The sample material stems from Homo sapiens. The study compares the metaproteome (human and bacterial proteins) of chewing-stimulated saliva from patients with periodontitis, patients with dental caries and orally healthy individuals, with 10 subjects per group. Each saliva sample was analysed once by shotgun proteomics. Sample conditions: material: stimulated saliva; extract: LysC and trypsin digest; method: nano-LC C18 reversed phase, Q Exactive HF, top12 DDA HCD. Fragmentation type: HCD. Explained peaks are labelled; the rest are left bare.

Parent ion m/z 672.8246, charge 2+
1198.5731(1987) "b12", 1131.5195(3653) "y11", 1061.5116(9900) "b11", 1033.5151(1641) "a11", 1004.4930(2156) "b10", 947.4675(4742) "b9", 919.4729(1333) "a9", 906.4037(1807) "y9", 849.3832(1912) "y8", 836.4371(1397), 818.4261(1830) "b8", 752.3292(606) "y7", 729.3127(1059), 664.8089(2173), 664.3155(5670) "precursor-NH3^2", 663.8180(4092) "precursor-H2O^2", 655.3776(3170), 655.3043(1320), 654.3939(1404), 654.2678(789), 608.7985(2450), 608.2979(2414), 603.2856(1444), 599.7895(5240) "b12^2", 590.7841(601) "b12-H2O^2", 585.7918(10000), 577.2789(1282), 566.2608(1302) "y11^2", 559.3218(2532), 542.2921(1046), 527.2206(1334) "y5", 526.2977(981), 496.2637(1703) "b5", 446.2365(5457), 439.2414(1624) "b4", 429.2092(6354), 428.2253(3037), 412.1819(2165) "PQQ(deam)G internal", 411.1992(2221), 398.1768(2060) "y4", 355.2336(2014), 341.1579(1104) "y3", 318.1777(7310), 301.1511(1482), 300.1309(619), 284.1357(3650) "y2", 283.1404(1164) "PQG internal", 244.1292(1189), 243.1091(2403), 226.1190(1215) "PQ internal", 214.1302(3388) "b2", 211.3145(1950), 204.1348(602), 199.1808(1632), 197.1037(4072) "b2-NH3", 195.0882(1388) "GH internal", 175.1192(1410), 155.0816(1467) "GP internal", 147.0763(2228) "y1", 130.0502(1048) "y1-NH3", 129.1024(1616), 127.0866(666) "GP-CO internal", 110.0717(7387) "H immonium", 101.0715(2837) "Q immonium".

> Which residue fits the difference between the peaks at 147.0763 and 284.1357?
Gap: 137.0594 | Match: histidine (H) | Residue mass: 137.0589

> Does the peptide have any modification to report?
Yes. To be listed: deamidation on Q9.

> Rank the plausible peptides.
GRPQGPPQQ(deam)GGHQ - very high, 99%

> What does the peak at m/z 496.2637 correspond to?
m/z 496.2637 represents b5, namely the first 5 residues (GRPQG), charge 1+.

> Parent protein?
Salivary acidic proline-rich phosphoprotein 1/2 (PRH1, P02810), residues 123 to 135.

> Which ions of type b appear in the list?
b2, b4, b5, b8, b9, b10, b11 and b12.